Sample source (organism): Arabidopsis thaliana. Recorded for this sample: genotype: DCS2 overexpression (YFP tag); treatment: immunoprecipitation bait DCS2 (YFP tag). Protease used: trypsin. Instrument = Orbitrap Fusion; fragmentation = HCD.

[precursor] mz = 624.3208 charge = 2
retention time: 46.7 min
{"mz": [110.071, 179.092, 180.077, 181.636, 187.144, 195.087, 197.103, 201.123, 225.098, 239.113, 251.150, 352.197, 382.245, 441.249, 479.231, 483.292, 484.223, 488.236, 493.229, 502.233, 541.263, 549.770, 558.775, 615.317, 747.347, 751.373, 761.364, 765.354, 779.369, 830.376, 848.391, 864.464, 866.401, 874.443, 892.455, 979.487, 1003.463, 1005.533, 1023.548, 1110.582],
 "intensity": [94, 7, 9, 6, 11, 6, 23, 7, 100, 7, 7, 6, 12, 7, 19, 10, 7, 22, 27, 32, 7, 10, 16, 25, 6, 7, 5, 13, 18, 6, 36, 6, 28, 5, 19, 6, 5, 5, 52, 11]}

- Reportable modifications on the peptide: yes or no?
  Nope.

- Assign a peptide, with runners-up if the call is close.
    HSPNSLETHLL (prob. 99%)

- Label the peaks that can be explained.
  382.245	y3
483.292	y4
1023.548	y9
1110.582	y10
225.098	b2
765.354	b7
866.401	b8
1003.463	b9
502.233	b9++
558.775	b10++
1005.533	y9-H2O
747.347	b7-H2O
848.391	b8-H2O
493.229	b9-H2O++
549.770	b10-H2O++
197.103	a2
615.317	prec-H2O++
201.123	int SL
239.113	int TH
251.150	int HL
352.197	int THL
541.263	int PNSLE
110.071	immonium H

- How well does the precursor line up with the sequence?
  Calc. m/z 624.3226, error -2.8 ppm.